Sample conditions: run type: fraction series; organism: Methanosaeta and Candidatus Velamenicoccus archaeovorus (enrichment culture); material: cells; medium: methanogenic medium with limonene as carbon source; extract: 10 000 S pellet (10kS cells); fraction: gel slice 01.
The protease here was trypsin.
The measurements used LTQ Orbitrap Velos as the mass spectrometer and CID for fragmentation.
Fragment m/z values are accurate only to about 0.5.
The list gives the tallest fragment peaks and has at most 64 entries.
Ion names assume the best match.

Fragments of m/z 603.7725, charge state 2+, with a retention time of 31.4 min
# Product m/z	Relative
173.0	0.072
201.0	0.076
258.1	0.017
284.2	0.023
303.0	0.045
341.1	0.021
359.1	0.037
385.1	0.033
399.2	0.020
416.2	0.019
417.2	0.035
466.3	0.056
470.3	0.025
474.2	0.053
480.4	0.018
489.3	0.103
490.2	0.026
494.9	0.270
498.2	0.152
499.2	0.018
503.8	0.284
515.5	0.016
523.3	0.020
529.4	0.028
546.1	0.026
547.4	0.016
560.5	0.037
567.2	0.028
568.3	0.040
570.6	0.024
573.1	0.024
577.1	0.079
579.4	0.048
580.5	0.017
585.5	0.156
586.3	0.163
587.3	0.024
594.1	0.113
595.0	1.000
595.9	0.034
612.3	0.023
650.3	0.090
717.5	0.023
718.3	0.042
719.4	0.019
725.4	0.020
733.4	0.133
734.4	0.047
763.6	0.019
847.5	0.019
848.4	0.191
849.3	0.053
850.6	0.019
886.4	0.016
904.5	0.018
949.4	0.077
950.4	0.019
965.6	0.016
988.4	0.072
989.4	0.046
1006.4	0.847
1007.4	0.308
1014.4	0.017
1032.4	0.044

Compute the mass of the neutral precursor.
M = (m/z − 1.00728) × 2 = 1205.530 Da.

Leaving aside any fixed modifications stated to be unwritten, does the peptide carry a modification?
Nope.

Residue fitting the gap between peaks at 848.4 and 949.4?
The distance between the peaks is 101.0, which fits the residue mass of threonine (T), 101.0.

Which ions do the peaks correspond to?
595.0 prec-H2O^2
1006.4 y8
1007.4 y8 M+1
503.8 y8^2
494.9 y8-H2O^2
848.4 y6
586.3 y4-H2O
733.4 y5
489.3 y3
949.4 y7
201.0 b2
988.4 y8-H2O
849.3 y6 M+1
474.2 b5
734.4 y5 M+1
1032.4 b9
718.3 b7
359.1 b4
490.2 y3 M+1
341.1 b4-H2O
719.4 b7 M+1
950.4 y7 M+1
1014.4 b9-H2O

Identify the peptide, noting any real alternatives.
SIGTDEDWQR
ID confidence: 99%

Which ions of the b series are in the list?
b2, b4, b5, b7 and b9.

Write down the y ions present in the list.
y3, y5, y6, y7 and y8.

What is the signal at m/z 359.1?
The ion b4 accounts for m/z 359.1: the first 4 residues (SIGT), charge 1+.